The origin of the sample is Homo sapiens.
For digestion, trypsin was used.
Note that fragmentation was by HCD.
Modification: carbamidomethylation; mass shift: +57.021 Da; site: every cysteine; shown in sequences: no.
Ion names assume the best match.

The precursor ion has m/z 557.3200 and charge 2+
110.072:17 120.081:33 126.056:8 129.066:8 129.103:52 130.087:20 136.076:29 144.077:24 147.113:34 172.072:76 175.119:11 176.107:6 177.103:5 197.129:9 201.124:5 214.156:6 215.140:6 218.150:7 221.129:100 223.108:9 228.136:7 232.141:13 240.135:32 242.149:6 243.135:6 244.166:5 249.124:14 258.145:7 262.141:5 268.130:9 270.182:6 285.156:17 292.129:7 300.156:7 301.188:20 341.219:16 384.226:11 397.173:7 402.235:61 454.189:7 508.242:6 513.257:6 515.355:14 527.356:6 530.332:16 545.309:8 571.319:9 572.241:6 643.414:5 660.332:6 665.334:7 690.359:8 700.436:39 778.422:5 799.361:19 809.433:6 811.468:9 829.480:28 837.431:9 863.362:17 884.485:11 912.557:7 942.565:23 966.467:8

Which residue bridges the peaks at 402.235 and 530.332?
The spacing comes out at 128.097. That corresponds to lysine (K), residue mass 128.095.

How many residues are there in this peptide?
It has 10 residues.

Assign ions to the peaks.
  147.11 y1+ +K
  402.24 y4+ +PGT
  530.33 y5+ +K
  643.41 y6+ +L
  700.44 y7+ +G
  829.48 y8+ +E
  942.57 y9+ +L
  172.07 b1+ +[Carbamyl]-Q
  285.16 b2+ +L
  129.10 y1-H2O+
  130.09 y1-NH3+
  384.23 y4-H2O+
  811.47 y8-H2O+
  268.13 b2-NH3+
  397.17 b3-NH3+
  454.19 b4-NH3+
  144.08 a1+
  300.16 internal-LEG

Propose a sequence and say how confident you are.
  [Carbamyl]-QLEGLKPGTK 0.99

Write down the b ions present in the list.
b1 and b2.